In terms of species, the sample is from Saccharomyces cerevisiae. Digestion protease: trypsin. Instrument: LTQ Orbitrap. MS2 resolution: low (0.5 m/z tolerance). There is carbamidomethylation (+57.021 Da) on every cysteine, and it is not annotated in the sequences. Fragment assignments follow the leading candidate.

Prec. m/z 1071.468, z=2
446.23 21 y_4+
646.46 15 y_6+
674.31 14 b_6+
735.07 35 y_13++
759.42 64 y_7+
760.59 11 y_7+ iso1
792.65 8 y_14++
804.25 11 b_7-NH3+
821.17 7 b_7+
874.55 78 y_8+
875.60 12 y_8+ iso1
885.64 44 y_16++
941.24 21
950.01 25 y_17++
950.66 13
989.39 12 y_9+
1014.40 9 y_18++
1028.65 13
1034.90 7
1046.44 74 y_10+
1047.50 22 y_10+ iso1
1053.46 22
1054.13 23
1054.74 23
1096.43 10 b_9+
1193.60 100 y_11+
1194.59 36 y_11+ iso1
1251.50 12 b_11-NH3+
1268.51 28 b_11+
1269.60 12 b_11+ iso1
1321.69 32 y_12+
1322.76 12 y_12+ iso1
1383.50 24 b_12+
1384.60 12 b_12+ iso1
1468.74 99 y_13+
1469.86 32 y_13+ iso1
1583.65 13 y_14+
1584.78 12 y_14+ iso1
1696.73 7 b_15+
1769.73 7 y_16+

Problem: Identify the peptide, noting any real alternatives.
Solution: NEEGEDFKFGDDIAEAAER
Confidence: secure

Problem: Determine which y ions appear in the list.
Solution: y4, y6, y7, y8, y9, y10, y11, y12, y13, y14, y16, y17 and y18.

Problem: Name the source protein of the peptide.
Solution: Asparagine--tRNA ligase, cytoplasmic (DED81, P38707), residues 413 to 431.

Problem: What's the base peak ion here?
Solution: You are looking at y_11+ at m/z 1193.60, which corresponds to the last 11 residues (FGDDIAEAAER), charge 1+.